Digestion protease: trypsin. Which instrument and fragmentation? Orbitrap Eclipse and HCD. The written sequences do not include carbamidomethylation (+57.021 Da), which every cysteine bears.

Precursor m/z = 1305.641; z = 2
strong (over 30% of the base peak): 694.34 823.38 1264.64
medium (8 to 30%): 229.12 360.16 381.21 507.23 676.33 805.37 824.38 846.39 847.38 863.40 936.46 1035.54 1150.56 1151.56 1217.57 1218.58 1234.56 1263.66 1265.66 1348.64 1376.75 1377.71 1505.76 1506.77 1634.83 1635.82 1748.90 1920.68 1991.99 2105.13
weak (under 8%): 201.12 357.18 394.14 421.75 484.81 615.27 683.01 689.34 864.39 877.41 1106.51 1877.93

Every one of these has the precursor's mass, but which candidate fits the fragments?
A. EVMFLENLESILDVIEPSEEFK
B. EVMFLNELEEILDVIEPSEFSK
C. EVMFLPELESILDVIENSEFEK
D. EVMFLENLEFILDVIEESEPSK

Answer: B, EVMFLNELEEILDVIEPSEFSK.

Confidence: almost certain, 99%
Fragment assignments:
201.12	a2
229.12	b2
357.18	int(LNE)
360.16	b3
381.21	y3
507.23	b4
676.33	y6-H2O
694.34	y6
805.37	y7-H2O
823.38	y7
863.40	b7
936.46	y8
1035.54	y9
1150.56	y10
1151.56	y10 M+1
1234.56	b10
1263.66	y11
1376.75	y12
1505.76	y13
1634.83	y14